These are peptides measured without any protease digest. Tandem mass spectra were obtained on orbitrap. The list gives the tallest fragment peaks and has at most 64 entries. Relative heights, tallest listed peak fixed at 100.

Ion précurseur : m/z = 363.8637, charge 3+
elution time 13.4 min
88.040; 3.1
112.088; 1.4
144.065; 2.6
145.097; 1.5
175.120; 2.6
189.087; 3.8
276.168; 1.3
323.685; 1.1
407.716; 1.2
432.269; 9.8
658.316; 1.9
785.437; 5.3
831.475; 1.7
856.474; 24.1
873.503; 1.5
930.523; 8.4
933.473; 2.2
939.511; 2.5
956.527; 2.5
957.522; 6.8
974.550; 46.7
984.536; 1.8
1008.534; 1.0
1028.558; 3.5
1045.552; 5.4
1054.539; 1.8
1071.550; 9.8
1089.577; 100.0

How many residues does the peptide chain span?
Length: 9 residues.

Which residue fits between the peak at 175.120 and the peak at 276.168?
The interval measures 101.048 and matches threonine (T), residue mass 101.048.

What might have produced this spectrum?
{"DTARVDRTR": "99%"}

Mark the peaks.
88.040 [a1], 112.088 [immonium R-NH3], 175.120 [y1], 189.087 [a2], 276.168 [y2], 323.685 [y5++], 407.716 [b7++], 432.269 [y3], 658.316 [b6], 785.437 [y6-NH3], 856.474 [y7-NH3], 873.503 [y7], 957.522 [y8-NH3], 974.550 [y8], 1089.577 [p]

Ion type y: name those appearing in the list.
y1, y2, y3, y5, y7 and y8.